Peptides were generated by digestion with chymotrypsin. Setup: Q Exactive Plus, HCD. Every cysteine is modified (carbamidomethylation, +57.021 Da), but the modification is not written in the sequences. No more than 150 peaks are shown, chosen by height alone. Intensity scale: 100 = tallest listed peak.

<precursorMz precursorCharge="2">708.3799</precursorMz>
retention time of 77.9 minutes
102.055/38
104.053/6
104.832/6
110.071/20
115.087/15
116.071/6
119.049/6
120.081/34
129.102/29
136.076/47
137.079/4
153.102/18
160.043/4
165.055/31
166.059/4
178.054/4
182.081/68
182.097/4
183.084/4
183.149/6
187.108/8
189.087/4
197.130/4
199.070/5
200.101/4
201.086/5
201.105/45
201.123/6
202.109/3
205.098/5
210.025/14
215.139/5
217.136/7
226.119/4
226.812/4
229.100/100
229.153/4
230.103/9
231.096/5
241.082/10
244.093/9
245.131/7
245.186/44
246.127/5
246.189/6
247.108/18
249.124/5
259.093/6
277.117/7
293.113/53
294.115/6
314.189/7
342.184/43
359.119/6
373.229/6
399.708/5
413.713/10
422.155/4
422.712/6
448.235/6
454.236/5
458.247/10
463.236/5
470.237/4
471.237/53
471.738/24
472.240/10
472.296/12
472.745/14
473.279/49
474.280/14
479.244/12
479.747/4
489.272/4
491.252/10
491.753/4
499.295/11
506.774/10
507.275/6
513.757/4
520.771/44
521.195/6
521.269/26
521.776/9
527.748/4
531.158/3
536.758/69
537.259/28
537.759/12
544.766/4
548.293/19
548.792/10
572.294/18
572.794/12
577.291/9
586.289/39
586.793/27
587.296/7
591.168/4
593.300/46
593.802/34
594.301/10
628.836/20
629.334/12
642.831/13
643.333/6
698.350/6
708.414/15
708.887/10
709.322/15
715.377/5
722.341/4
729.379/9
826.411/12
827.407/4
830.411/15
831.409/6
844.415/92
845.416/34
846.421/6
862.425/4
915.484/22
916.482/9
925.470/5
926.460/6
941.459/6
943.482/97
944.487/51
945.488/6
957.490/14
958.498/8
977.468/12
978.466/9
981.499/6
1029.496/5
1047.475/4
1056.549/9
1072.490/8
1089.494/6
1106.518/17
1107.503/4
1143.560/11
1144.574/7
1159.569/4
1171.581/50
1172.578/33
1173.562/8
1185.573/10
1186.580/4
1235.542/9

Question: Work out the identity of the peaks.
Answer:
102.06	imm E
104.05	imm M
245.19	y2
246.19	y2 isotope
342.18	int(PMI)
422.71	b7++
463.24	b8-H2O++
473.28	y4
474.28	y4 isotope
499.30	b4
520.77	b9++
521.27	b9++ isotope
577.29	b10-H2O++
586.29	b10++
586.79	b10++ isotope
587.30	b10++ 2nd isotope
642.83	b11++
643.33	b11++ isotope
729.38	b6
826.41	b7-H2O
827.41	b7-H2O isotope
844.42	b7
845.42	b7 isotope
846.42	b7 2nd isotope
915.48	a8
916.48	a8 isotope
925.47	b8-H2O
926.46	b8-NH3
943.48	b8
944.49	b8 isotope
945.49	b8 2nd isotope
1143.56	y10-NH3
1171.58	b10
1172.58	b10 isotope

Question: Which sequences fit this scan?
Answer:
1) RVKDTEDVPMIL 99%

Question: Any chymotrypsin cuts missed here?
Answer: Missed sites: 0.

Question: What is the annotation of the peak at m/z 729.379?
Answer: mz=729.379; ion=b6; description=the first 6 residues (RVKDTE), charge 1+

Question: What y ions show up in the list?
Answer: y2 and y4.